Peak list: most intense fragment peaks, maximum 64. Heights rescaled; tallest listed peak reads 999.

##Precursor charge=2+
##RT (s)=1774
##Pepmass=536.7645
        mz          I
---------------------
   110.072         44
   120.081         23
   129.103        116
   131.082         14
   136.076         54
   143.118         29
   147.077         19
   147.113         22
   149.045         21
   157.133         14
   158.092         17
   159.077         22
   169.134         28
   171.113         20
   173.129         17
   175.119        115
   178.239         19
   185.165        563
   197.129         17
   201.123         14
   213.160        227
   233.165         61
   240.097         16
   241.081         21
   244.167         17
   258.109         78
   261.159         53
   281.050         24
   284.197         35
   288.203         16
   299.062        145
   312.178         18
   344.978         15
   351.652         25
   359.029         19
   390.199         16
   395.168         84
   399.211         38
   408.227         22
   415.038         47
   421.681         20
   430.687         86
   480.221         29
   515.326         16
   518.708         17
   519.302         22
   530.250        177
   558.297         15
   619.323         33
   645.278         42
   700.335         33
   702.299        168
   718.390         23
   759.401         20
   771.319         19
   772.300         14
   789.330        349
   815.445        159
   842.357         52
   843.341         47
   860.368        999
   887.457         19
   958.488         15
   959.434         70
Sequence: LVASGDMSHR
Confidence in the match: 0.99
Calculated monoisotopic mass: 1071.5131 Da
Mass error: +1.2 ppm
Matched intensity: 72%
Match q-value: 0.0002
Observed mass: 1071.514 Da
Peptide ends: one end was not made by the enzyme
Order taken from the database: none
Annotation: 175.12: y1, 312.18: y2, 399.21: y3, 530.25: y4, 645.28: y5, 702.30: y6, 351.65: y6++, 789.33: y7, 395.17: y7++, 860.37: y8, 430.69: y8++, 959.43: y9, 480.22: y9++, 213.16: b2, 284.20: b3, 158.09: y1-NH3, 771.32: y7-H2O, 772.30: y7-NH3, 842.36: y8-H2O, 843.34: y8-NH3, 421.68: y8-H2O++, 185.17: a2, 131.08: internal-AS-CO, 143.12: internal-VA-CO, 159.08: internal-AS, 171.11: internal-VA, 110.07: Imm-H

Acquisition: The sample derives from Moorella thermoacetica ATCC 39073. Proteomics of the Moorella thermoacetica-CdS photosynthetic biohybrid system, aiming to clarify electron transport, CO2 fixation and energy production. The sample: strain: ATCC 39073. Protein digestion was performed with trypsin. Instrument used: Orbitrap Fusion Lumos. Fragmentation used: HCD.